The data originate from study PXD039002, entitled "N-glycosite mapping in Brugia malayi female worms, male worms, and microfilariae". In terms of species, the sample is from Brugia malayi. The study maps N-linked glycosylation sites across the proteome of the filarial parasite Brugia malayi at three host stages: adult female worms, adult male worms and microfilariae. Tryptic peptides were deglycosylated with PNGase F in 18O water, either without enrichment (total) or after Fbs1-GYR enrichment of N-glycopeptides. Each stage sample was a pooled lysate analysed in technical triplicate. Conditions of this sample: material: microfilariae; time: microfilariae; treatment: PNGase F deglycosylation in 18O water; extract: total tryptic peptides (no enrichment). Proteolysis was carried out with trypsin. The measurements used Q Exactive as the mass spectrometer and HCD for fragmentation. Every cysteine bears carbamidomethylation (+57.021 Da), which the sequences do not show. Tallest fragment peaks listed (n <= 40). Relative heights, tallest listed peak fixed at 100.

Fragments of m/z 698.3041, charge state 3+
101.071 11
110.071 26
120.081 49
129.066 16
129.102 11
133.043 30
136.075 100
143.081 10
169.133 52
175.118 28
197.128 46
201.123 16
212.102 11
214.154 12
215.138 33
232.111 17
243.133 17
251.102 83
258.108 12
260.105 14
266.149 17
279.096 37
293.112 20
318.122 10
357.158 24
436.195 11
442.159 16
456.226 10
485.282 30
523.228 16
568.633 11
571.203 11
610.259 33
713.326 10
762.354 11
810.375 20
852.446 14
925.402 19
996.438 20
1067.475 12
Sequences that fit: {"DYYEPVCVAADLSSSTCR": "99%"}
PTMs: only the fixed ones
Formula: C87H133N23O33S2
Theoretical neutral mass: 2091.8878 Da
Protein's organism: Brugia malayi
Precursor neutral mass: 2091.890 Da
Fragment annotation: immonium Y (136.075), a2 (251.102), internal PV-28 (169.133), internal PV (197.128), b2 (279.096), y5 (610.259), immonium C(cam) (133.043), y1 (175.118), internal PVC (357.158), internal YE (293.112), y9 (996.438), y7 (810.375), y8 (925.402), internal VC-28 (232.111), b3 (442.159), internal LS (201.123), y4 (523.228), internal VC (260.105), internal AAD (258.108), y10 (1067.475), b4 (571.203), y3 (436.195), internal PVCV (456.226), y13(2+) (713.326), y2-17 (318.122), internal AA (143.081)